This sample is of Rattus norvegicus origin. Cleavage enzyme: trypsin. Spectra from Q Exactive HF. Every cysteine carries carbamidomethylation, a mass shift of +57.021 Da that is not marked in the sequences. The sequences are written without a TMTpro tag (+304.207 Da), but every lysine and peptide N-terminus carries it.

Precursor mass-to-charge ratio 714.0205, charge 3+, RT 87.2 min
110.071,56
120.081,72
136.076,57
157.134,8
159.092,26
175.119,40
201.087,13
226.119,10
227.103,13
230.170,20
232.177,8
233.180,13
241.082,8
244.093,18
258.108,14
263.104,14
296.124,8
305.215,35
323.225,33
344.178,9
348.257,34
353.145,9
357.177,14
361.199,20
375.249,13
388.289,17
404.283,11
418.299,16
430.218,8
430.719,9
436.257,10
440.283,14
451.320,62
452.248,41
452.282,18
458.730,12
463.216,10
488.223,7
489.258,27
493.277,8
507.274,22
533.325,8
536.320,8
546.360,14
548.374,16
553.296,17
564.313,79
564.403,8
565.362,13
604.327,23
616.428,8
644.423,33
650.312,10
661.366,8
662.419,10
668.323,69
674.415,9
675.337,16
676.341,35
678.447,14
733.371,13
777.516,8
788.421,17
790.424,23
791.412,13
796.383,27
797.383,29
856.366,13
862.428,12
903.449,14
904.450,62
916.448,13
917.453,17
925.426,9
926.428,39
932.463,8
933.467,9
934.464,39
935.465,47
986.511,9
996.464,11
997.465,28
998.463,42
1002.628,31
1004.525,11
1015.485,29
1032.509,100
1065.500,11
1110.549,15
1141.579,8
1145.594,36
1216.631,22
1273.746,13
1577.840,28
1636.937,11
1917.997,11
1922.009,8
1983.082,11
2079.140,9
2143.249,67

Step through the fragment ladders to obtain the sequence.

For precursor m/z 714.0205 and charge 3+: neutral mass 2139.040 Da.

y ions read from the C-terminal end; the starting point is water plus a proton (19.018):
y1 175.119: +156.101 = R
y2 361.199: +186.080 = W
y3 489.258: +128.059 = Q
y4 675.337: +186.079 = W
y5 788.421: +113.084 = L/I
y6 903.449: +115.028 = D
Last y ion to whole peptide (MH+): 1236.60 = a gap, left open

From the N-terminus, the b series, with one proton (1.007) as its origin:
b1 452.248: +451.241 = M(+15.99) with the terminal +304.21
b2 553.296: +101.048 = T
b3 668.323: +115.027 = D
b4 796.383: +128.060 = Q
b5 925.426: +129.043 = E
b6 996.464: +71.038 = A

Between the cleavages of b 996.464 and y 903.449, by the precursor mass: 241.14 = a gap that fits L/I + Q (order open)

What the steps support is M[Oxidation]TDQEA<gap 241.14>DLWQWR; they leave the rest open. I and L are not distinguished.

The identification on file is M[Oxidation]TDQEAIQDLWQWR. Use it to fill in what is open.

- IQ: calculated 241.143, observed 241.14
Whole peptide: calculated 2139.038 Da, measured 2139.040.

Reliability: high
Annotated peaks:
ion	m/z
y1	175.12
y2	361.20
y3	489.26
y4	675.34
y5	788.42
y6	903.45
b1	452.25
b2	553.30
b3	668.32
b4	796.38
b5	925.43
b6	996.46
b3-CH4SO	604.33
b3-H2O	650.31
b6-CH4SO	932.46
immonium W	159.09
cleaved tag	305.22
b6-CH4SO isotope	933.47